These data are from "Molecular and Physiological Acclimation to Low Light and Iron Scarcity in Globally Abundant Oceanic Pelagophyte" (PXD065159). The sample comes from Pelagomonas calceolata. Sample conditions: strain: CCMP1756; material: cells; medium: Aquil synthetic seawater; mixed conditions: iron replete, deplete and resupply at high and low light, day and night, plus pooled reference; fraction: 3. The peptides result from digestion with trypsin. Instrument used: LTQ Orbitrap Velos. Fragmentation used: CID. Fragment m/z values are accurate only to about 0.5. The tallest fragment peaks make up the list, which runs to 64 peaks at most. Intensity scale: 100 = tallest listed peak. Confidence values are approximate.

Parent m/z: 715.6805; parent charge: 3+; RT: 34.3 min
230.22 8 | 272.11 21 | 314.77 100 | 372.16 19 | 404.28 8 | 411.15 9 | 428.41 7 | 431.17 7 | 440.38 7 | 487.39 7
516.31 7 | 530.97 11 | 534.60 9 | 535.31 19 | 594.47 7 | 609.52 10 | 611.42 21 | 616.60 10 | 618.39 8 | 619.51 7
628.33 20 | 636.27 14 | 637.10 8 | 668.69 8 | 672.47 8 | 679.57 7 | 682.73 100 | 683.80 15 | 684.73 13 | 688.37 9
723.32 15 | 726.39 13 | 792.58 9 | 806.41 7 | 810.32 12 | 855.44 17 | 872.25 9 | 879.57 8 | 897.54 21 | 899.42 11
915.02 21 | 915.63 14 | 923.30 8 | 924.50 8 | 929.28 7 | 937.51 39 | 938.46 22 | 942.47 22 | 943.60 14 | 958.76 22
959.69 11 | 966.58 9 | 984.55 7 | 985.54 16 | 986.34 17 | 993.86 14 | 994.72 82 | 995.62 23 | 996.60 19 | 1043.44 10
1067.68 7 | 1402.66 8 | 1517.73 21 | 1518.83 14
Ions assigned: 272.11: y2 +PR | 428.41: y3 +R | 628.33: y5 +SL | 314.77: y5^2 | 372.16: y6^2 +D | 872.25: y7 +E | 530.97: y9^2 +TS | 668.69: y12^2 +SST | 915.02: y17^2 | 404.28: b2 +(tmt)-SS | 535.31: b3 +M | 636.27: b4 +T | 723.32: b5 +S | 810.32: b6 +S | 897.54: b7 +S | 984.55: b8 +S | 1402.66: b12 | 1517.73: b13 +D | 937.51: b16^2 +SLR | 986.34: b17^2 +P | 611.42: y5-17 | 726.39: y6-17 | 855.44: y7-17 | 942.47: y8-17 | 618.39: b4-18 | 966.58: b8-18 | 411.15: y3-17 or y11-18^3 | 943.60: y8-17+i | 1518.83: b13+i
Peptide matches:
1) (tmt)-SSMTSSSSTTSEDSLRPR	99%
Precursor mass error: -1.0 ppm
Bond coverage: 15 of 17
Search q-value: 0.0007
Neutral mass: 2144.020 Da
Residues whose order the peaks leave open: T10-S11, S14-L15